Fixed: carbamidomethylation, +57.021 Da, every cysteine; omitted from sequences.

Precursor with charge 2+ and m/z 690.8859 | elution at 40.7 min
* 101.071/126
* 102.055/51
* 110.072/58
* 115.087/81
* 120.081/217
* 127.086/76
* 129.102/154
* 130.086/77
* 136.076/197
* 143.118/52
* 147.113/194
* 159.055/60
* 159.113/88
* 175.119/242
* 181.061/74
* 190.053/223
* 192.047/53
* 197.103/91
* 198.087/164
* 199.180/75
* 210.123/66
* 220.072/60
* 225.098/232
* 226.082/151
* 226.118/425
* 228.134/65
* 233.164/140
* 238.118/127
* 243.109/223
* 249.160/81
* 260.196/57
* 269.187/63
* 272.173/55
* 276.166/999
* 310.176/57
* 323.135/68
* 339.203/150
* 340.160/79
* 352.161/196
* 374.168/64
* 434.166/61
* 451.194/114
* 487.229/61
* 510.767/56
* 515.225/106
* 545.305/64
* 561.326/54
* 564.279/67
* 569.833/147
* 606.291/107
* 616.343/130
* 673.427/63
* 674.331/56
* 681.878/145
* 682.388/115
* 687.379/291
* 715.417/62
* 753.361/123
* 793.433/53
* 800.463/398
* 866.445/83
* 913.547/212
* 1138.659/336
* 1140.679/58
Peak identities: {"y1": 175.119, "y4": 545.305, "y5": 616.343, "y6": 687.379, "y7": 800.463, "y8": 913.547, "y10": 1138.659, "y10++": 569.833, "b2": 243.109, "b3": 340.160, "b2-H2O": 225.098, "b2-NH3": 226.082, "b3-NH3": 323.135, "b4-NH3": 451.194, "b5-NH3": 564.279, "a1": 101.071, "prec-H2O++": 681.878, "internal-PQI": 339.203, "Imm-E": 102.055}
Interpretation: QNPQILAALQER, very high, 99%
Theoretical neutral mass: 1379.7521 Da | Backbone bonds with an ion: 8 of 11 | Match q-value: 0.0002 | Protein: Nucleosome assembly protein 1-like 1 (NAP1L1, P55209) | Position in protein: 44-55 | Taxon: Homo sapiens | Neutral mass: 1379.757 Da | Residues whose order the peaks leave open: Q1-N2, L9-E11

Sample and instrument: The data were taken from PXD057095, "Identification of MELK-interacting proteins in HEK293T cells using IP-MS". The biological material was derived from Homo sapiens. Enzymatic digestion was performed using trypsin. How were the spectra acquired? On Q Exactive HF, using HCD.